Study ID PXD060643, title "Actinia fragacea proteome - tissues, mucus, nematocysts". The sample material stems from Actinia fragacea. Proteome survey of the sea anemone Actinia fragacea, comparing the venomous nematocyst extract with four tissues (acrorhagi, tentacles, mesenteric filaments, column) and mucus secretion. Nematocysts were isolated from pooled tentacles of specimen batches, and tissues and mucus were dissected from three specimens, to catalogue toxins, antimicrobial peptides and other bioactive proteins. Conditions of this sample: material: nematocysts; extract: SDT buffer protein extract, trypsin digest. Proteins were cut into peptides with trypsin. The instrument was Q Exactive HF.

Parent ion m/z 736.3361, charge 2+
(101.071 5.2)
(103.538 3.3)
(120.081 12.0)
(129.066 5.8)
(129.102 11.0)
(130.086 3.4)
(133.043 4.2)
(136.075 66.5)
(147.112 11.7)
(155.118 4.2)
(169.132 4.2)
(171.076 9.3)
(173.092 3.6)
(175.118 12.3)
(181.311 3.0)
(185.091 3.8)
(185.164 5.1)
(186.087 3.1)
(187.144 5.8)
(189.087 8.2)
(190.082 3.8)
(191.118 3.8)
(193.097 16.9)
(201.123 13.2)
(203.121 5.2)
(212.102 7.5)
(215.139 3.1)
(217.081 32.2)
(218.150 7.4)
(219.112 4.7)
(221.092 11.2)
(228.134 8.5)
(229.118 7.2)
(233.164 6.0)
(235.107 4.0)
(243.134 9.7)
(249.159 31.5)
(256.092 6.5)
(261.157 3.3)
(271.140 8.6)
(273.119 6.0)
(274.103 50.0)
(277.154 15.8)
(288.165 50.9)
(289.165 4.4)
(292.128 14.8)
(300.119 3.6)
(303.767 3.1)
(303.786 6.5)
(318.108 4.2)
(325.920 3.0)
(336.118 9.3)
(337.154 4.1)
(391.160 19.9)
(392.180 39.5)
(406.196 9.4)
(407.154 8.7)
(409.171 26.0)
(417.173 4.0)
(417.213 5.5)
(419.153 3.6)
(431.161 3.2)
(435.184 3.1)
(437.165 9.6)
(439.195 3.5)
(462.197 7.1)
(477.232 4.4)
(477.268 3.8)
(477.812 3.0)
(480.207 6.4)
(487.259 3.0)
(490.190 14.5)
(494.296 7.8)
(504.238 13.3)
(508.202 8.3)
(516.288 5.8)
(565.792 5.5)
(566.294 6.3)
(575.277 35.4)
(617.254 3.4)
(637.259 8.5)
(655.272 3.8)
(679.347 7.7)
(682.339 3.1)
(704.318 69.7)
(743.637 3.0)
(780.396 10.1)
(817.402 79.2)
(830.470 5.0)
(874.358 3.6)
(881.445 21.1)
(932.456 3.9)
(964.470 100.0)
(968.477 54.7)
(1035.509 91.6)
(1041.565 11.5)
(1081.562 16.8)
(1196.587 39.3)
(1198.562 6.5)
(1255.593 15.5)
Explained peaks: 175.118 = y1 +R, 288.165 = y2 +P(+15.99), 504.238 = y4 +SE, 575.277 = y5 +A, 704.318 = y6 +E, 817.402 = y7 +I, 964.470 = y8 +F, 1035.509 = y9 +A, 1198.562 = y10 +Y, 1255.593 = y11 +G, 217.081 = b2 +TD, 274.103 = b3 +G, 437.165 = b4 +Y, 508.202 = b5 +A, 655.272 = b6 +F, 271.140 = y2-NH3, 256.092 = b3-H2O, 419.153 = b4-H2O, 490.190 = b5-H2O, 637.259 = b6-H2O, 189.087 = a2, 409.171 = a4, 480.207 = a5, 191.118 = int(AF-CO), 193.097 = int(GY-CO), 215.139 = int(IE-CO), 219.112 = int(AF), 221.092 = int(GY), 233.164 = int(FI-CO), 235.107 = int(YA), 243.134 = int(IE), 261.157 = int(FI), 292.128 = int(GYA), 336.118 = int(DGY), 407.154 = int(DGYA), 439.195 = int(GYAF), 120.081 = immonium F, 136.075 = immonium Y
Match: TDGYAFIEASEP(+15.99)R, probability 90%
Elemental formula: C64H94N16O24
Precursor mass error: -3.4 ppm
Matched intensity: 61%
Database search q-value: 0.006
Protein match: MAM and LDL-receptor class A domain-containing protein 1-like (LOC116295706, A0A6P8HVR9)
Precursor neutral mass: 1470.658 Da
Order taken from the database: T1-D2, S10-E11